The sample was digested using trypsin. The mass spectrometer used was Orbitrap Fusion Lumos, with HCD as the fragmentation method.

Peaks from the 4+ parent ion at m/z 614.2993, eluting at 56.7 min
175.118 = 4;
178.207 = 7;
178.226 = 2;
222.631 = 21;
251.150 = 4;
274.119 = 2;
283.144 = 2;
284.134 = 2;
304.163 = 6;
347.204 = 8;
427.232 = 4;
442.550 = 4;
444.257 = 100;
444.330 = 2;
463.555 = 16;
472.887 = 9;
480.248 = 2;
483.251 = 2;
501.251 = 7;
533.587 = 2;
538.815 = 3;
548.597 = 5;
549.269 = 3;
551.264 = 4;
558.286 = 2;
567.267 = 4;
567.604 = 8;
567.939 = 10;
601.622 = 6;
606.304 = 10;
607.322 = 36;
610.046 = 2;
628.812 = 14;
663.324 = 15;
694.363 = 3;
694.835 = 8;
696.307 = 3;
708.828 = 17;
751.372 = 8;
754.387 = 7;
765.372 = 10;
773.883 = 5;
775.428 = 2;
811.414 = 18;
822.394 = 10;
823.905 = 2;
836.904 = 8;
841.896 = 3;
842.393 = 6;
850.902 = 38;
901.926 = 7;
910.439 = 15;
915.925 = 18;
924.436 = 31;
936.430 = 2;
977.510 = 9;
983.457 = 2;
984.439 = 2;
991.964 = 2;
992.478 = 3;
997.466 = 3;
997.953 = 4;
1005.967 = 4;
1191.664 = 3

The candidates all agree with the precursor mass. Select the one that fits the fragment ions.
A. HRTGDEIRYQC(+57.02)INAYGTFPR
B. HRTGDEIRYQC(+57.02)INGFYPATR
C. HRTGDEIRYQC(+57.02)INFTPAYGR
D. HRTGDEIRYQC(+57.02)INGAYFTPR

B, peptide HRTGDEIRYQC(+57.02)INGFYPATR. The number of matched b and y ions is 13 for A, 23 for B, 13 for C and 16 for D.

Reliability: secure
Explained peaks:
  175.12 y(1)
  222.63 y(4)++
  284.13 b(5)++
  304.16 y(5)++
  347.20 y(3)
  427.23 y(4)-NH3
  444.26 y(4)
  472.89 b(11)+++
  483.25 b(8)++
  548.60 b(13)+++
  549.27 y(13)+++
  567.27 b(5)
  567.60 b(14)+++
  567.94 b(14)+++ isotope
  607.32 y(5)
  610.05 parent-NH3++++
  628.81 b(10)++
  696.31 b(6)
  708.83 b(11)++
  754.39 y(6)
  765.37 b(12)++
  811.41 y(7)
  822.39 b(13)++
  841.90 b(14)-H2O++
  842.39 b(14)-NH3++
  850.90 b(14)++
  915.93 b(15)-NH3++
  924.44 b(15)++
  1005.97 b(16)++